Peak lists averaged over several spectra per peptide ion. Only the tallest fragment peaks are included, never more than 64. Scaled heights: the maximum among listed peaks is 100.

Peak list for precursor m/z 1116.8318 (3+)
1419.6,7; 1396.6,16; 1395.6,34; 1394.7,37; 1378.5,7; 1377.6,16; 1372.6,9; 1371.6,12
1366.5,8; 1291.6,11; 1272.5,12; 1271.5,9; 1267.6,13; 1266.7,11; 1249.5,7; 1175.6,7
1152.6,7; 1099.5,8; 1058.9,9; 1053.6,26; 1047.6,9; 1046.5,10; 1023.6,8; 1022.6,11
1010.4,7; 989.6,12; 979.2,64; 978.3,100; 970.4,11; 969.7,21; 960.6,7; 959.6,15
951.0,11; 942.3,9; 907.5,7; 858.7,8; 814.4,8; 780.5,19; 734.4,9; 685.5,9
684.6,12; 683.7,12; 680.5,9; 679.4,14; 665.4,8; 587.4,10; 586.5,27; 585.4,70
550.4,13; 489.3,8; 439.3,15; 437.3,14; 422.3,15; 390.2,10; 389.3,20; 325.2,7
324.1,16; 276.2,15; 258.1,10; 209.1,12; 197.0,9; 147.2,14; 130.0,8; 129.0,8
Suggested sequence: AHDILENNDEDQPPLNNEDESC[Carbamidomethyl]DVPVLEK
Confidence: confident
Elemental formula: C138H214N38O57S; Backbone bonds with an ion: 18 of 28; Stretches of unproven order: A1-H2, D11-Q12, P13-N17, E18-D19, C22-D23, P25-V26
Fragment annotation:
y1+ +K 147.2
y2+ +E 276.2
y3+ +L 389.3
y5+ +PV 585.4
y6+ +V 684.6
y8+ +C[Carbamidomethyl]D 959.6
y9+ +S 1046.5
y10+ +E 1175.6
y12+ +ED 1419.6
y17++ 978.3
y19++ +DQ 1099.5
b2+ +AH 209.1
b3+ +D 324.1
b4+ +I 437.3
b5+ +L 550.4
b6+ +E 679.4
b8+ +NN 907.5
b9+ +D 1022.6
b12+ +EDQ 1394.7
y2-H2O+ 258.1
y11-H2O+ 1272.5
b11-NH3+ 1249.5
b12-NH3+ 1377.6
b11+ or b22-H2O++ 1266.7
y5+ M+1 586.5
y8+ M+1 960.6
b9+ M+1 1023.6
b12-NH3+ M+1 1378.5
b12+ M+1 1395.6

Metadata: Sample organism: Zea mays. Fragmented using HCD. Fragment tolerance: 0.5 m/z.